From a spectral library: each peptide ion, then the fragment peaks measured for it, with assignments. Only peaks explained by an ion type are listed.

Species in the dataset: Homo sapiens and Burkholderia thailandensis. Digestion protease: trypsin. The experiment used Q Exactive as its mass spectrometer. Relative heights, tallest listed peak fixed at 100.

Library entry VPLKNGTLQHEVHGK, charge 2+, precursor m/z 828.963
129.1030 41 y1-H2O
169.1340 27 a2
197.1290 47 b2
211.1450 24 int. PL
339.2410 29 int. PLK
341.1940 61 y3
674.3600 34 y12++
706.3740 31 y6
779.4320 100 y14++
819.9450 24 p-H2O++
820.4590 94 p-NH3++
834.4300 25 y7
1219.6110 45 y11
Estimated probability: 99%

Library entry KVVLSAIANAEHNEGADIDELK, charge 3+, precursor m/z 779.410
110.0720 11 immonium H
129.1020 100 y1-H2O
130.0870 8 y1-NH3
147.1130 16 y1
171.1490 24 int. VV-CO
199.1440 21 int. VV
228.1700 10 b2
260.1970 18 y2
327.2390 11 b3
371.2280 10 y3-H2O
440.3250 8 b4
617.3500 15 y5
620.7940 10 y11++
773.7360 10 p-NH3+++
813.3780 9 y15++
860.4410 13 y8
869.9170 10 y16++
905.4330 13 y17++
948.9520 23 y18++
949.4530 32 y18++ M+1
1005.4950 21 y19++
1055.0291 26 y20++
1055.5300 40 y20++ M+1
1103.5270 12 y10
1104.5480 10 y21++
1240.5850 8 y11
Estimated probability: 99%

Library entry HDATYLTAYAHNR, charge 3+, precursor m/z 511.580
110.0720 56 immonium H
136.0760 100 immonium Y
175.1190 21 y1
213.6140 13 y3++
249.1340 11 y4++
253.0930 19 b2
289.1610 11 y2
330.6650 14 y5++
392.6860 17 b7-H2O++
401.6900 11 b7++
407.1670 14 b4-H2O
425.1770 18 b4
426.2230 32 y3
497.2580 52 y4
570.2310 20 b5-H2O
588.2400 43 b5
660.3210 52 y5
701.3240 21 b6
731.3570 39 y6
784.3630 17 b7-H2O
832.4080 38 y7
Estimated probability: 99%

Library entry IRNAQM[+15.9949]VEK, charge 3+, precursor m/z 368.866
101.0710 25 immonium Q
102.0550 17 immonium E
129.1020 82 y1-H2O
130.0860 49 y1-NH3
147.1130 78 y1
228.1400 26 b4++
253.1660 44 b2-NH3
258.1450 63 y2-H2O
270.1920 35 b2
276.1560 50 y2
292.1690 23 b5++
347.5330 53 p-CH4SO+++
375.2240 43 y3
384.2350 100 b3
427.2770 30 a4
455.2730 65 b4
458.2610 47 y4-CH4SO
464.2560 19 y8-CH4SO++
487.7400 36 y8-NH3++
496.2540 19 y8++
522.2600 49 y4
583.3320 44 b5
633.2920 20 y5-NH3
Estimated probability: 99%

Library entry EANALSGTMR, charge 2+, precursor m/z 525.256
102.0550 6 a1
158.0920 7 y1-NH3
173.0920 15 a2
175.1190 9 y1
183.0760 14 b2-H2O
186.0870 11 int. AN
201.0870 8 b2
201.1240 2 int. LS
257.1240 3 int. ANA
289.1330 2 y2-NH3
297.1190 57 b3-H2O
299.1720 3 int. NAL
306.1600 3 y2
315.1300 11 b3
358.1720 3 a4
368.1560 29 b4-H2O
386.1660 8 b4
407.2090 3 y3
464.2290 24 y4
533.2500 3 y5-H2O
534.2370 3 y5-NH3
551.2610 100 y5
646.3360 3 y6-H2O
664.3450 55 y6
735.3820 22 y7
832.3990 2 y8-NH3
849.4250 21 y8
Estimated probability: 99%